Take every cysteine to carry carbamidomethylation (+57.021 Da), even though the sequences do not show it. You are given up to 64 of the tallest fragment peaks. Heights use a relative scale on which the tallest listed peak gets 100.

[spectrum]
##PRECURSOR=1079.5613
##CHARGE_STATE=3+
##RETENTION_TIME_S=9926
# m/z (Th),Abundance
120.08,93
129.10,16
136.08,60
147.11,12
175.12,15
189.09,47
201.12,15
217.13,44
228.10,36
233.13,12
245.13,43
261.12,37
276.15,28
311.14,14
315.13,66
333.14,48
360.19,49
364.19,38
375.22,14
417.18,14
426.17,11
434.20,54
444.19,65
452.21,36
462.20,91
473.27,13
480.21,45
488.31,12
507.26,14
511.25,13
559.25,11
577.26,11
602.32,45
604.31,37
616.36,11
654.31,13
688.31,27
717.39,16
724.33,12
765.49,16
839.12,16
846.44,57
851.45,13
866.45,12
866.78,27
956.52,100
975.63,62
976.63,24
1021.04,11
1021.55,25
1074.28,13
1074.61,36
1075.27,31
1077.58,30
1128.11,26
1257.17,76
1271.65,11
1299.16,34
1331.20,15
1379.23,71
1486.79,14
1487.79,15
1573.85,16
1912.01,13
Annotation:
y1+: 147.11
y2+: 276.15
y3+: 375.22
y4+: 488.31
y5+: 616.36
y13+: 1486.79
y14+: 1573.85
y16++: 851.45
y18+: 1912.01
y18++: 956.52
y19++: 1021.04
y20++: 1077.58
y23++: 1257.17
y25++: 1379.23
b2+: 189.09
b4+: 333.14
b5+: 480.21
b6+: 577.26
b7+: 724.33
y1-H2O+: 129.10
b3-H2O+: 228.10
b4-H2O+: 315.13
b5-H2O+: 462.20
b6-H2O+: 559.25
a5+: 452.21
int(FP-CO): 217.13
int(PY-CO): 233.13
int(FP): 245.13
int(PY): 261.12
int(PYV): 360.19
int(PYVL): 473.27
int(FPYV): 507.26
int(PYVLE): 602.32
int(PFPYV): 604.31
int(PFPYVL): 717.39
imm(F): 120.08
imm(Y): 136.08
y19++ 13C: 1021.55
y13+ 13C: 1487.79
Suggested sequence: STGSFPFPYVLEPLGASPSETSKLQQLVEK
Chance of being right: 99%
Could also be: none found
Mods: none | Molecular formula: C148H230N34O47 | Precursor error: -1.0 ppm | Protein: Sal-like protein 2 (SALL2, Q9Y467) | Location: 569-598 | Organism: Homo sapiens | Order not shown by the fragments: S1-T2, G3-S4, P8-V10, P13-L14, G15-A16, P18-Q25

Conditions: Sample organism: Homo sapiens. Conditions of this sample: method: strong cation exchange fractionation; extract: strong cation exchange peptide fraction; fraction: SCX fraction X. enzyme=trypsin. The method of fragmentation was HCD.